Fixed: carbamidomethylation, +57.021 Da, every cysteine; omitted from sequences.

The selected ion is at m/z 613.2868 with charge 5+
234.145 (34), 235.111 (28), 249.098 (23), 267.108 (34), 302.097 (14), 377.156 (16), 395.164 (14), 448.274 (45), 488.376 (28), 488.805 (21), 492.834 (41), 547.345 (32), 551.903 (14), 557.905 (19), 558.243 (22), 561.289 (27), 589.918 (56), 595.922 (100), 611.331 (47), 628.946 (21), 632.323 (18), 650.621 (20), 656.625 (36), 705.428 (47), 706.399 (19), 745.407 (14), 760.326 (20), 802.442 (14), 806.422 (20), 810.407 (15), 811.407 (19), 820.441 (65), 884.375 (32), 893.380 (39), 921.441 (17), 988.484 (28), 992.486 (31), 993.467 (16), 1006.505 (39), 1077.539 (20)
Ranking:
  EHGAPEDDNRHAGDLGNVTAGEDGTVTISK - very likely
Calculated mass: 3061.3973 Da
Mass error: +0.1 ppm
Cleavages seen: 11 of 29
Precursor neutral mass: 3061.398 Da
Order taken from the database: E1-H2, G3-A4, P5-G16, G21-E22, D23-T25, T27-I28, S29-K30
What each peak is: [(234.15, "y2"), (249.10, "b2-H2O"), (267.11, "b2"), (302.10, "int. GED"), (377.16, "b4-H2O"), (395.16, "b4"), (448.27, "y4"), (547.35, "y5"), (557.91, "b16+++"), (558.24, "b16+++ isotope"), (595.92, "b17+++"), (628.95, "b18+++"), (820.44, "y8"), (884.38, "b17-H2O++"), (893.38, "b17++"), (988.48, "y10-H2O"), (1006.51, "y10"), (1077.54, "y11")]

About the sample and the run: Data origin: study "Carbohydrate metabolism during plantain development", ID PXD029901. The specimen is from Musa AAB Group. The sample: material: fruit pulp; extract: phenol extraction, ammonium acetate precipitation, tryptic digest. Proteins were proteolysed with trypsin. What were the spectra measured on? Q Exactive.